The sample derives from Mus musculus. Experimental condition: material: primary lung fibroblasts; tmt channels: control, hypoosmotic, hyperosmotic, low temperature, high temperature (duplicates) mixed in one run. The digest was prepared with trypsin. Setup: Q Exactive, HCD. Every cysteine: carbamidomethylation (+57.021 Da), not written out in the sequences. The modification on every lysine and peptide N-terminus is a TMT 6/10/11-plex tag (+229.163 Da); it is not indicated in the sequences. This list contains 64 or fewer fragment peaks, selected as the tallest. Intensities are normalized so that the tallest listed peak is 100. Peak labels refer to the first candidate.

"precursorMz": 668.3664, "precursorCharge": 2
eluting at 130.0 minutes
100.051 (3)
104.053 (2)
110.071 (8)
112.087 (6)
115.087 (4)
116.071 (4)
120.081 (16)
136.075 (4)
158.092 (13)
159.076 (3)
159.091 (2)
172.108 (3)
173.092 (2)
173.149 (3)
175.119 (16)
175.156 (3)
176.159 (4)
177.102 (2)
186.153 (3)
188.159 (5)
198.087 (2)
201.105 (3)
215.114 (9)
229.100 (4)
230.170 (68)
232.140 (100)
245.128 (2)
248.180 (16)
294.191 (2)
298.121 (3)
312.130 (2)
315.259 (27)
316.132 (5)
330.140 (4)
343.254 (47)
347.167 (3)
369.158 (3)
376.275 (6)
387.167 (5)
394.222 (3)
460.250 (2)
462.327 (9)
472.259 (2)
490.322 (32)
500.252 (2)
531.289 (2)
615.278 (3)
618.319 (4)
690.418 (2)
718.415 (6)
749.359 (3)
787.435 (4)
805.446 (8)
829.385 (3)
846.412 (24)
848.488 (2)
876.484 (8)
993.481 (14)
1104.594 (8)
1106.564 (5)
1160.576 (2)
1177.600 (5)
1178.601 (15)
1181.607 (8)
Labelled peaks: 175.12 [y1 +R]; 232.14 [y2 +G]; 347.17 [y3 +D]; 460.25 [y4 +L]; 531.29 [y5 +A]; 618.32 [y6 +S]; 749.36 [y7 +M]; 846.41 [y8 +P]; 993.48 [y9 +F]; 343.25 [b1 +L]; 490.32 [b2 +F]; 718.42 [b4 +PM]; 805.45 [b5 +S]; 876.48 [b6 +A]; 1104.59 [b8 +LD]; 158.09 [y1-NH3]; 215.11 [y2-NH3]; 330.14 [y3-NH3]; 829.39 [y8-NH3]; 787.44 [b5-H2O]; 315.26 [a1]; 462.33 [a2]; 690.42 [a4]; 848.49 [a6]; 159.08 [int(SA)]; 201.11 [int(PM-CO)]; 229.10 [int(PM)]; 245.13 [int(FP)]; 298.12 [int(PMS-H2O)]; 316.13 [int(PMS)]; 387.17 [int(PMSA)]; 500.25 [int(PMSAL)]; 615.28 [int(PMSALD)]; 104.05 [imm M]; 112.09 [imm R-NH3]; 120.08 [imm F]; 230.17 [cleaved tag]
Interpretation: LFPMSALDGR (confidence 99%)
Theoretical neutral mass: 1334.7219 Da | Error: -2.8 ppm | Share of listed intensity explained: 79% | Cleavages seen: 9 of 9 | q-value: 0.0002 | Organism: Mus musculus